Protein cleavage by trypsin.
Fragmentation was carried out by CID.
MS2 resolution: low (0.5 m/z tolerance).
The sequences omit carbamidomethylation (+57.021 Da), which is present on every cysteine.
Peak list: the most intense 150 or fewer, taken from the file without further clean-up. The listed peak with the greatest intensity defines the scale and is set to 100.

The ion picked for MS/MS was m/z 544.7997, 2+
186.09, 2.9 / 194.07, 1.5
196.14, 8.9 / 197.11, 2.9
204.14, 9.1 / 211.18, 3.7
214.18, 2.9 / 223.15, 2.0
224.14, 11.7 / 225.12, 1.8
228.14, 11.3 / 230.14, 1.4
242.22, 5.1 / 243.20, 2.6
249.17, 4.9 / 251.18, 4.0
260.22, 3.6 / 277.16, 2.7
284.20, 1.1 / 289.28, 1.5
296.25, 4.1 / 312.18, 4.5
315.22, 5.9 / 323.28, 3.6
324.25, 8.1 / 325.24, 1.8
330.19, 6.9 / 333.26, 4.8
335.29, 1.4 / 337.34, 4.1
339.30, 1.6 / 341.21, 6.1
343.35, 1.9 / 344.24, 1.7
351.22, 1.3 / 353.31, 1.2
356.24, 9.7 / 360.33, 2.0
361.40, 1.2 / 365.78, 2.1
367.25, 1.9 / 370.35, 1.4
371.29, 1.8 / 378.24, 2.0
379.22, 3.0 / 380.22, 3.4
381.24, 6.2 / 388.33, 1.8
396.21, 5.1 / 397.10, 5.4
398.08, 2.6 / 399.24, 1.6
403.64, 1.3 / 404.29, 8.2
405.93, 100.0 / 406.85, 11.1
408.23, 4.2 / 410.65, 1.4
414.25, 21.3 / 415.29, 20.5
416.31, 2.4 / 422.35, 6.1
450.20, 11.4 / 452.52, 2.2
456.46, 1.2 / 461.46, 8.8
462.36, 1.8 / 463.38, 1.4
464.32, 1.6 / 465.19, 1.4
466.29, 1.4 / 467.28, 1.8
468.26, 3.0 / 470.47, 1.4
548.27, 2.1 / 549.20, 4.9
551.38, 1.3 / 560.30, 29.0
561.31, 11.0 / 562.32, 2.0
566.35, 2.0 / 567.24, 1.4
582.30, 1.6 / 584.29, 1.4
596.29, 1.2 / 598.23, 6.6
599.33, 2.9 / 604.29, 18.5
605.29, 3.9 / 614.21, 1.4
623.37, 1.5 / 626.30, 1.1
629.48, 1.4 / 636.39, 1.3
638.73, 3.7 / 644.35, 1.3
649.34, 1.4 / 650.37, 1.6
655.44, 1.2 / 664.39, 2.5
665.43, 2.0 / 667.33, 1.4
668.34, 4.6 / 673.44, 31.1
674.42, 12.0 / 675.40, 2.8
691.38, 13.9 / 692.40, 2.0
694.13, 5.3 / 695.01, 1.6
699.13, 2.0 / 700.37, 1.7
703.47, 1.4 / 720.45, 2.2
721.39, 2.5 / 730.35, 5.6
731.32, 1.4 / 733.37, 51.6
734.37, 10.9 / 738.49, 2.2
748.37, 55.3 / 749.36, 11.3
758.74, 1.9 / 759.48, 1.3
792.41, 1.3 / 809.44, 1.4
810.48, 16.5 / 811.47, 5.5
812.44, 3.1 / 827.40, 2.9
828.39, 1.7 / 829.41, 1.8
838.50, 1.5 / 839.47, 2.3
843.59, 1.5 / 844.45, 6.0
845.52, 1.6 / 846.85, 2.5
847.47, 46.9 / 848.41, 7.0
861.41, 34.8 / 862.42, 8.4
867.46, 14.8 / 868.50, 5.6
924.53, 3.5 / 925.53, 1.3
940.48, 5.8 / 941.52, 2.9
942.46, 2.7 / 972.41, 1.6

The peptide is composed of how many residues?
The peptide is 11 residues long.

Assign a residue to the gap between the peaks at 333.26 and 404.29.
With a residue mass of 71.04, alanine (A) matches the gap of 71.03.

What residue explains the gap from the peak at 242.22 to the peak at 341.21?
The spacing comes out at 98.99. That corresponds to valine (V), residue mass 99.07.

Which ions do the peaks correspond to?
204.14: y2 +GK; 333.26: y3 +E; 404.29: y4 +A; 604.29: y6 +VT; 691.38: y7 +S; 748.37: y8 +G; 847.47: y9 +V; 242.22: b2 +QL; 341.21: b3 +V; 186.09: y2-H2O; 315.22: y3-H2O; 730.35: y8-H2O; 224.14: b2-H2O; 323.28: b3-H2O; 324.25: b3-NH3; 380.22: b4-H2O; 381.24: b4-NH3; 468.26: b5-NH3; 566.35: b6-H2O; 668.34: b7-NH3; 738.49: b8-H2O; 867.46: b9-H2O; 924.53: b10-H2O; 214.18: a2; 605.29: y6 M+1; 692.40: y7 M+1; 749.36: y8 M+1; 848.41: y9 M+1; 925.53: b10-H2O M+1

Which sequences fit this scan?
QLVGSVTAEGK - very strong

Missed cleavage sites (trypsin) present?
It has none.

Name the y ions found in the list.
y2, y3, y4, y6, y7, y8 and y9.

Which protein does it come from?
YicC family protein (B9G79_11030, A0A1Z3N9B0, Bdellovibrio bacteriovorus), residues 235 to 245.

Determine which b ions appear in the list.
b2 and b3.